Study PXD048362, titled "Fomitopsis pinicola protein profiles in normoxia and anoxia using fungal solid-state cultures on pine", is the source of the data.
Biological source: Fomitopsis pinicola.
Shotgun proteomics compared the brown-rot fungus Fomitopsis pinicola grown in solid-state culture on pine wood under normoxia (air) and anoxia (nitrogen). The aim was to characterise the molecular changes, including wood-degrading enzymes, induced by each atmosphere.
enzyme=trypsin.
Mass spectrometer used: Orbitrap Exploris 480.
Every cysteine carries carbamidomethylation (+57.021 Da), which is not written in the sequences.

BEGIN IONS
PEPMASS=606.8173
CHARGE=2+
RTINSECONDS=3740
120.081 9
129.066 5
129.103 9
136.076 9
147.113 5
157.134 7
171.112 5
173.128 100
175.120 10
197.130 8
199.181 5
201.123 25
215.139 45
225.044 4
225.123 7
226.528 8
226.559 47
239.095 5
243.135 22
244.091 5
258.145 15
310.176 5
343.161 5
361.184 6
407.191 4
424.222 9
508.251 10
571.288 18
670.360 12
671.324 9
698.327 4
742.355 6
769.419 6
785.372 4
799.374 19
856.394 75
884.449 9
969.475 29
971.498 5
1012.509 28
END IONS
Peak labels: a2 at 173.13; y9 at 1012.51; b2 at 201.12; y4 at 571.29; b3 at 258.15; y5 at 670.36; imm Y at 136.08; y3 at 424.22; imm F at 120.08; y1-H2O at 129.10; y7 at 884.45; y6 at 769.42; GA internal at 129.07; GAD internal at 244.09; y1 at 147.11; GADV internal at 343.16; y2 at 310.18; LG internal at 171.11; y3-NH3 at 407.19
Proposed peptides:
1. SLGADVVFNYK 99%
Precursor error: +1.2 ppm
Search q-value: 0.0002
Precursor neutral mass: 1211.620 Da
Probably mixed in: ELIGGAYFGER (2+, m/z 606.31): y1 at 175.12; b2 at 243.14; y3 at 361.18; y4 at 508.25; y6 at 742.36; y7 at 799.37; y8 at 856.39; y9 at 969.48